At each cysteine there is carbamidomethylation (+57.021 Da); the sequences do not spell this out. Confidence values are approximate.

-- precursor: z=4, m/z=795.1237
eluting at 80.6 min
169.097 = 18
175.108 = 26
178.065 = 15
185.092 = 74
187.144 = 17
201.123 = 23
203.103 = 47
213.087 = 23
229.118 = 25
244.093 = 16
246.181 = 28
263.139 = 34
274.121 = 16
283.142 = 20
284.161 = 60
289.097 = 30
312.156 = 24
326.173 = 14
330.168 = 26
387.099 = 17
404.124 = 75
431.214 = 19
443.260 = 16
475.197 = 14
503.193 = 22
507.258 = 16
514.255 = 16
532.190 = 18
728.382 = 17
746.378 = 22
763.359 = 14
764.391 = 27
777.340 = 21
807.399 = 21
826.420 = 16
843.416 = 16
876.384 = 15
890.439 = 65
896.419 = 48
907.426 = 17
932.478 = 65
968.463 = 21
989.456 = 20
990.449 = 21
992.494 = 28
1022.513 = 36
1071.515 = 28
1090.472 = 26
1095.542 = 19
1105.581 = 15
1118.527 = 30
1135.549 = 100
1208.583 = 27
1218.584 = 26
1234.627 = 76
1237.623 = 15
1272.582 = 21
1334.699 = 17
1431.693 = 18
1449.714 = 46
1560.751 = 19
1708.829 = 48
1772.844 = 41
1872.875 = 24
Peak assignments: y2 = 246.181; y5 = 507.258; y9 = 907.426; y11 = 1135.549; y12 = 1272.582; y17 = 1772.844; y18²⁺ = 968.463; b7 = 764.391; b9 = 932.478; b10 = 1095.542; y5-CH4SO = 443.260; y9-CH4SO = 843.416; y10-NH3 = 989.456; y12-CH4SO = 1208.583; y17-CH4SO = 1708.829; b7-H2O = 746.378
Call: KNSVFSTPAYM(ox)YGPAQFHEVDDGIGGM(ox)VK - strong
Modifications: oxidation on M11 and oxidation on M27
Formula: C141H209N35O45S2
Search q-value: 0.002
Protein: DJ-1/PfpI domain-containing protein (g.25156, A0A1B6FG62)
Protein positions: 116-144

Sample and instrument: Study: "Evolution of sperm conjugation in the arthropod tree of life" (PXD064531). Sample conditions: organism: Cuerna striata; material: spermatostyles (pooled from several males); extract: SDS-PAGE gel slice, in-gel tryptic digest; fraction: gel slice 4. Cleavage enzyme: trypsin. Instrument for these spectra: Orbitrap Fusion Lumos.